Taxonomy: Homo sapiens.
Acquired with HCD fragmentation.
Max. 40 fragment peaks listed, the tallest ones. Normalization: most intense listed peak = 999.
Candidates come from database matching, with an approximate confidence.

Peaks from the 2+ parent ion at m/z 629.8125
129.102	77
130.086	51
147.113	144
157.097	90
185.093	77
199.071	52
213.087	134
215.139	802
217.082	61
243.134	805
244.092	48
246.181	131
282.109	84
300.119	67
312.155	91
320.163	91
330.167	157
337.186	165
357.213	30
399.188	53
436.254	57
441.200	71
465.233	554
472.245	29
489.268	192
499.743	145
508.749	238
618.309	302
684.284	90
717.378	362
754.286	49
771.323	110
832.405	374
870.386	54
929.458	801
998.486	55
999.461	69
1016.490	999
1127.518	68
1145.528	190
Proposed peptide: IESPDVENEVK (confidence 99%)
Mods: none
Molecular formula: C53H87N13O22
Share of listed intensity explained: 93%
Protein: Transcription initiation factor TFIID subunit 7-like (TAF7L, Q5H9L4)
Protein positions: 256-266
Measured neutral mass: 1257.610 Da
Peak labels: 129.102 y1-H2O | 130.086 y1-NH3 | 147.113 y1 | 157.097 internal SP-CO | 185.093 internal SP | 199.071 internal ES-H2O | 213.087 internal PD | 215.139 a2 | 217.082 internal ES | 243.134 b2 | 244.092 internal EN | 246.181 y2 | 282.109 internal SPD-H2O | 300.119 internal SPD | 312.155 b3-H2O | 330.167 b3 | 357.213 y3-H2O | 399.188 internal SPDV | 441.200 internal PDVE | 465.233 y8++ | 472.245 y4-NH3 | 489.268 y4 | 499.743 y9-H2O++ | 508.749 y9++ | 618.309 y5 | 684.284 internal PDVENE | 717.378 y6 | 832.405 y7 | 929.458 y8 | 998.486 y9-H2O | 999.461 y9-NH3 | 1016.490 y9 | 1127.518 y10-H2O | 1145.528 y10